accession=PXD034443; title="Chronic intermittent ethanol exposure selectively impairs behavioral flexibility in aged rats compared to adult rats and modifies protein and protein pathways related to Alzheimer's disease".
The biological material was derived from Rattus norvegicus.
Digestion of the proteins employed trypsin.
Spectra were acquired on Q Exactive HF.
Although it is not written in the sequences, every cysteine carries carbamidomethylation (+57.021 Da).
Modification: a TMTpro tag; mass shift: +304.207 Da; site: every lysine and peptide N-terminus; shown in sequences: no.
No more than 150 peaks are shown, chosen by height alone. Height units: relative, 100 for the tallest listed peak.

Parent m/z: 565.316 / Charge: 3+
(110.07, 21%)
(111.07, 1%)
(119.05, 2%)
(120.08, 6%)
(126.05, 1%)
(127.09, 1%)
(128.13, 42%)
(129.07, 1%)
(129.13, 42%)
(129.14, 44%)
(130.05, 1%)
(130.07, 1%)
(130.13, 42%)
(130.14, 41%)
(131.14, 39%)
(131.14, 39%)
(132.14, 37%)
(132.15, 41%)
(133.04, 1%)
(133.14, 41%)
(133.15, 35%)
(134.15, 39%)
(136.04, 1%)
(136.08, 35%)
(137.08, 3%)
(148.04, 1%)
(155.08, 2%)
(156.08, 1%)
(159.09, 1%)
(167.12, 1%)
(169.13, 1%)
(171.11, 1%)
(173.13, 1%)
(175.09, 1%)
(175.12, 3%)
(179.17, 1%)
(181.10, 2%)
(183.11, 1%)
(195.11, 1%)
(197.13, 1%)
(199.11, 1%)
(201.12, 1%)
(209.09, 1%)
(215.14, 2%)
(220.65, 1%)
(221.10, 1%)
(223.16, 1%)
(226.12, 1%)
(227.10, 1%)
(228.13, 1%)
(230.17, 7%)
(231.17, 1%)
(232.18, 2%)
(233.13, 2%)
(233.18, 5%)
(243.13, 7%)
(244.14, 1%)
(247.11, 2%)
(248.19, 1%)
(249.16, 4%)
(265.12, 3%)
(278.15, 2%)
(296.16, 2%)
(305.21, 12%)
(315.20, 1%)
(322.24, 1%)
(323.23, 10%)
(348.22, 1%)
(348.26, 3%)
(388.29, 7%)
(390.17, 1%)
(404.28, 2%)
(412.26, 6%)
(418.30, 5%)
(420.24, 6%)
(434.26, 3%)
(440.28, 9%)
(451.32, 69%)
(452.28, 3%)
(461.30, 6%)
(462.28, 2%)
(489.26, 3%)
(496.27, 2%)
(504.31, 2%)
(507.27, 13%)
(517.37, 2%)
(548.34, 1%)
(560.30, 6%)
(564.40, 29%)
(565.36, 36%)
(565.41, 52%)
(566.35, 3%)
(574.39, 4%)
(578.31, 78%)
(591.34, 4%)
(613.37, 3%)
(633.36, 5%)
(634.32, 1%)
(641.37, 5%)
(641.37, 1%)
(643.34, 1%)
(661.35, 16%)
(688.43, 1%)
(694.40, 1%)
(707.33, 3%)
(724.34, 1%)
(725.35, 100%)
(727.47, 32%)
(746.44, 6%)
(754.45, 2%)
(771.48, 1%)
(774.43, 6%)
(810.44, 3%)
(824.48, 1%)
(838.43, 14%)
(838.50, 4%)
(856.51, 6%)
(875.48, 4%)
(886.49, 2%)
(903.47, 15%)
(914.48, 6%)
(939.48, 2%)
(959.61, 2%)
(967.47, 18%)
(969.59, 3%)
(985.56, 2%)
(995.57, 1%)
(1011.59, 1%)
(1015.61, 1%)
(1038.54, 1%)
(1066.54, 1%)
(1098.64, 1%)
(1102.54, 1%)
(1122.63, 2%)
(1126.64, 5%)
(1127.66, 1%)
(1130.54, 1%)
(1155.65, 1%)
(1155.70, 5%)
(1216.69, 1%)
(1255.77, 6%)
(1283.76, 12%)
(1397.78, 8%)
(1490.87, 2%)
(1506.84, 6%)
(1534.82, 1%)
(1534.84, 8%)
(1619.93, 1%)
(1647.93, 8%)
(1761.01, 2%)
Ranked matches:
* DSAM[Oxidation]LEYLK (99%)
Mods: oxidation on M4; Molecular formula: C63[13C]14H126N12[15N]4O23S; Monoisotopic mass: 1692.9254 Da; Matched intensity: 70%; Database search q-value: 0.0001; Protein: Ezrin (Ezr, P31977); Order taken from the database: none
Annotated peaks: 725.35 (b4) | 578.31 (b3) | 451.32 (y1) | 129.14 (reporter ion) | 129.13 (reporter ion) | 130.13 (reporter ion) | 128.13 (reporter ion) | 130.14 (reporter ion) | 133.14 (reporter ion) | 132.15 (reporter ion) | 131.14 (reporter ion) | 131.14 (reporter ion) | 134.15 (reporter ion) | 132.14 (reporter ion) | 133.15 (reporter ion) | 136.08 (imm. Y) | 727.47 (y3) | 967.47 (b6) | 661.35 (b4-CH4SO) | 903.47 (b6-CH4SO) | 838.43 (b5) | 507.27 (b2) | 305.21 (whole tag) | 243.13 (int. LE) | 420.24 (b1) | 774.43 (b5-CH4SO) | 560.30 (b3-H2O) | 856.51 (y4) | 838.50 (y4-H2O) | 810.44 (a5) | 707.33 (b4-H2O) | 137.08 (imm. Y isotope) | 489.26 (b2-H2O) | 969.59 (y5) | 215.14 (int. LE-CO) | 939.48 (a6) | 390.17 (int. M[Oxidation]LE) | 1130.54 (b7) | 1066.54 (b7-CH4SO) | 244.14 (int. LE isotope) | 1102.54 (a7)